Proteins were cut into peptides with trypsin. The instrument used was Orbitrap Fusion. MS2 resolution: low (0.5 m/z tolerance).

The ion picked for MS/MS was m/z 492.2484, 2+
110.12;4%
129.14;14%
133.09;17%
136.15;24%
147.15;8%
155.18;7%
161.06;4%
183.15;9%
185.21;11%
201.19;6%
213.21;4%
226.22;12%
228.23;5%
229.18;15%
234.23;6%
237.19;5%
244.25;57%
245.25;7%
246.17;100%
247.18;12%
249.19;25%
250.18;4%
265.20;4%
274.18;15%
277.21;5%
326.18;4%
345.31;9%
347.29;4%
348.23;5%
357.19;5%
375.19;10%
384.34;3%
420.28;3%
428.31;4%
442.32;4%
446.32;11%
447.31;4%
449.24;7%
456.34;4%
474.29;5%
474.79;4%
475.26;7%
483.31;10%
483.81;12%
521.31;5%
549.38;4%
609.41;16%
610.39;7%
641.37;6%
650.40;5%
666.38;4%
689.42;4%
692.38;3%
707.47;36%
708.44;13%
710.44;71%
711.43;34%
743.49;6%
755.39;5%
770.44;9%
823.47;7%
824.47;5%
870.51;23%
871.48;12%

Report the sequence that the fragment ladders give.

Neutral precursor mass: 982.482 Da, from m/z 492.2484 at charge 2+.

The y ions, taken from the C-terminus, build up from water plus a proton (19.018):
y1 147.15: +128.13 = K/Q
y2 244.25: +97.10 = P
y3 345.31: +101.06 = T
y4 446.32: +101.01 = T
y5 609.41: +163.09 = Y
y6 710.44: +101.03 = T
y7 823.47: +113.03 = L/I
Step from the final y ion to the whole peptide (MH+): 160.02 = C(+57.02)

Start at 1.007 (a proton) and follow the b series from the N-terminus:
b2 274.18: +273.17 = tentatively C(+57.02) + L/I, or S + W, order unknown
b3 375.19: +101.01 = T

The assignment is C(+57.02)LTYTTPK, and calculation gives its mass as 982.479 Da. The masses do not tell L from I or K from Q, so that choice is not read from the ladders.

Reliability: secure
Peak labels: 129.14 = y1-H2O, 133.09 = a1, 136.15 = Y immonium, 147.15 = y1, 226.22 = y2-H2O, 244.25 = y2, 246.17 = a2, 274.18 = b2, 345.31 = y3, 347.29 = a3, 357.19 = b3-H2O, 375.19 = b3, 428.31 = y4-H2O, 446.32 = y4, 447.31 = y4 M+1, 483.31 = p-H2O 2+, 609.41 = y5, 610.39 = y5 M+1, 692.38 = y6-H2O, 710.44 = y6, 711.43 = y6 M+1, 823.47 = y7